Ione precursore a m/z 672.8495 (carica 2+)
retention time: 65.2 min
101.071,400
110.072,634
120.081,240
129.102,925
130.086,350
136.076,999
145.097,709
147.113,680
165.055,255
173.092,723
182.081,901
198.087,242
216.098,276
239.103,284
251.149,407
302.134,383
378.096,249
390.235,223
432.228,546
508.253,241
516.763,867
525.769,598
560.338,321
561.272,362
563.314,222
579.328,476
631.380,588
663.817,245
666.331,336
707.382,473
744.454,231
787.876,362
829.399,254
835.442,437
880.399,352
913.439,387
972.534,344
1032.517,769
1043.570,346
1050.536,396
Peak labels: 182.081 y1 | 251.149 b2 | 579.328 b5 | 707.382 b6 | 835.442 b7 | 1050.536 b9 | 525.769 b9^2+ | 1032.517 b9-H2O | 516.763 b9-H2O^2+ | 101.071 imm(Q) | 110.072 imm(H) | 136.076 imm(Y)
Proposed peptide: HLQTVQQNTIY
Certainty: confident
Modified residues: none
Elemental formula: C59H93N17O19
Calculated mass: 1343.6834 Da
Backbone bonds with an ion: 6 of 10
Source protein: Kynurenine--oxoglutarate transaminase 3 (KYAT3, Q6YP21)
Termini: one end was not made by the enzyme
Residues whose order the peaks leave open: H1-L2, Q3-V5, N8-T9

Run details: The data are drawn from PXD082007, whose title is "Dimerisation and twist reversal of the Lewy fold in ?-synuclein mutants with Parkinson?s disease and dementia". Taxon: Homo sapiens. The sample: material: brain; extract: sarkosyl-insoluble fraction; method: label-free LC-MS/MS, Q Exactive Plus. Enzyme used for proteolysis: trypsin. Fragmentation was carried out by HCD.